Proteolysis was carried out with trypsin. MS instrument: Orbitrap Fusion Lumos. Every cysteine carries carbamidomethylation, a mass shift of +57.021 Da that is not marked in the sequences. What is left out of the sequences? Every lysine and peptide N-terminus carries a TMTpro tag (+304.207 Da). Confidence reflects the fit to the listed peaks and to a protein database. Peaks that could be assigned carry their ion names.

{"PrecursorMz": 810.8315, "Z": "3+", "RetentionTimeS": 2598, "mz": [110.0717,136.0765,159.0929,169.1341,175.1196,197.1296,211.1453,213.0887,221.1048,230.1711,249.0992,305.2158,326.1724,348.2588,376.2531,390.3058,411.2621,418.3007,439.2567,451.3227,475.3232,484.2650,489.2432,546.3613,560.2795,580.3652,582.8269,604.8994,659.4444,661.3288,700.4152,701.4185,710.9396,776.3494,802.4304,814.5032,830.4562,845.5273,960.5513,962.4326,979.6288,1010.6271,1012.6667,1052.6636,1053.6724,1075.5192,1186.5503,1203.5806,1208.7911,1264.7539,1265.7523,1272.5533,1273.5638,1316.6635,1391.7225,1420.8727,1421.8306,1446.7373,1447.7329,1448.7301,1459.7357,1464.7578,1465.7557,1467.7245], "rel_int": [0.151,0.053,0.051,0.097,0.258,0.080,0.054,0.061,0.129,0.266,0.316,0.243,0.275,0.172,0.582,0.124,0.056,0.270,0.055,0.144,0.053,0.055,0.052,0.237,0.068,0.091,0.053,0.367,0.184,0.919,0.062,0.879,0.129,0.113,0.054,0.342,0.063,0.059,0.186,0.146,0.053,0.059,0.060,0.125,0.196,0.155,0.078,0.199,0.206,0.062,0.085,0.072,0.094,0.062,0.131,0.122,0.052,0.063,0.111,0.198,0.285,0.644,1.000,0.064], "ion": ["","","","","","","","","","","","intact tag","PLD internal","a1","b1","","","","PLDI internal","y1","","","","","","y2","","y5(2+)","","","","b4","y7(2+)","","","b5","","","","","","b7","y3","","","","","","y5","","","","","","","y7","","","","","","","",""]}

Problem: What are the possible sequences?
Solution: APLDIPVPDPVKEK
Confidence in the match: 0.99
Further peaks fit a co-eluting peptide: LQIWDTAGQER/2 at m/z 810.94, with y1 175.1196, y4 489.2432, b2 546.3613, y5 560.2795, b3 659.4444, y6 661.3288, b4 845.5273, b5 960.5513, y8 962.4326, y9 1075.5192, y10 1203.5806